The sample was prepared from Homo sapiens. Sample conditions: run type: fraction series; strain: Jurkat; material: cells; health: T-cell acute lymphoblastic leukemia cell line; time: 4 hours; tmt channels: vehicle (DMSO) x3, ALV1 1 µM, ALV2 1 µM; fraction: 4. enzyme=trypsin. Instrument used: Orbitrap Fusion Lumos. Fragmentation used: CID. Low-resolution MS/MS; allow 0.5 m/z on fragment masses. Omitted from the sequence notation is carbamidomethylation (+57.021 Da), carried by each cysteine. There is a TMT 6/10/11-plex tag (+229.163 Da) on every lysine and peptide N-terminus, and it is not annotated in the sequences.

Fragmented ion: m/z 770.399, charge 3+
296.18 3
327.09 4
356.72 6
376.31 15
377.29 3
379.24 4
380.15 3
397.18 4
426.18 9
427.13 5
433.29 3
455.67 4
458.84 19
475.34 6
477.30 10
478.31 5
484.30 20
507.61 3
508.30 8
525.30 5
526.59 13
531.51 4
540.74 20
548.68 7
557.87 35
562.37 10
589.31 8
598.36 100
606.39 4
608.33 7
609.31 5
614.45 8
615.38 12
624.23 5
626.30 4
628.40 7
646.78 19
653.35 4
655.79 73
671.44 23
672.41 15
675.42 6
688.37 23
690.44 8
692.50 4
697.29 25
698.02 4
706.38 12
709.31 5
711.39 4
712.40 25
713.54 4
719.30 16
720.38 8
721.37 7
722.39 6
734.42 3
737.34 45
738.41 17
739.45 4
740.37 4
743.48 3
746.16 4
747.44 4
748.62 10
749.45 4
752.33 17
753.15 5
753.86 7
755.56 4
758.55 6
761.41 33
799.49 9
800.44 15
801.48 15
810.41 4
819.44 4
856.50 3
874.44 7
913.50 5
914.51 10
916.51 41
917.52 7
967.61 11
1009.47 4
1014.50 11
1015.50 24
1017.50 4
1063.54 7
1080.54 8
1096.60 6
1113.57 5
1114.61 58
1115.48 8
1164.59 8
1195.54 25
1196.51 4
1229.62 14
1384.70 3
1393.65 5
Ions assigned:
b4^2	356.72
y1	376.31
y1+i	377.29
a2	433.29
y5^2	458.84
b7^2	484.30
b8^2	540.74
y7^2	557.87
y2	562.37
b9-H2O^2	589.31
b9^2 or b3	598.36
y8^2	615.38
b10^2	646.78
b11-H2O^2	688.37
y3	690.44
b11^2	697.29
b4	712.40
b4+i	713.54
b12-H2O^2 or b12-NH3^2	737.34
y12^2	799.49
b13^2	810.41
y4	819.44
y13^2	856.50
b14^2	874.44
y5	916.51
y5+i	917.52
b15^2 or b7	967.61
y6	1017.50
b8-NH3	1063.54
b8	1080.54
y7-H2O	1096.60
y7	1114.61
y7+i	1115.48
b9	1195.54
b9+i	1196.51
y8	1229.62
b11	1393.65
Proposed peptides:
* CAHNPTGIDPTPEQWK	confident
Mods: only the fixed ones; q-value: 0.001; Taxon: Homo sapiens; Measured neutral mass: 2308.175 Da